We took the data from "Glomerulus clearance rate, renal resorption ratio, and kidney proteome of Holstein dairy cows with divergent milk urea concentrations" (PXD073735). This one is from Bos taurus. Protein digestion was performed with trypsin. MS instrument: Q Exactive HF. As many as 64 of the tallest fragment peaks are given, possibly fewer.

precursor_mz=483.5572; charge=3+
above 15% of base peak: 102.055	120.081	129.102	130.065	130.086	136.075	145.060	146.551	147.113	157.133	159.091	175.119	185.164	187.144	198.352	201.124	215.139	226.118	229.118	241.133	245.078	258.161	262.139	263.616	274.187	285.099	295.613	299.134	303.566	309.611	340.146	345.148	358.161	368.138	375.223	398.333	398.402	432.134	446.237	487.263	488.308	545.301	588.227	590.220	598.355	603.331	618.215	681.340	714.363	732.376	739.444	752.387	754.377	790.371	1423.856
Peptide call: M(ox)HM(ox)WVEDILDK, probability 0.99
Formula: C63H97N15O20S2
Matched intensity: 37%
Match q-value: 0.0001
Protein match: Prenylcysteine oxidase 1 (PCYOX1, F1N2K1)
Position in protein: 155-165
Observed mass: 1447.650 Da
Assignments:
* 147.113 = y1
* 262.139 = y2
* 375.223 = y3
* 488.308 = y4
* 603.331 = y5
* 732.376 = y6
* 285.099 = b2
* 432.134 = b3
* 618.215 = b4
* 309.611 = b4++
* 129.102 = y1-H2O
* 130.086 = y1-NH3
* 714.363 = y6-H2O
* 368.138 = b3-CH4SO
* 590.220 = a4
* 358.161 = internal-EDI
* 102.055 = E immonium
* 159.091 = W immonium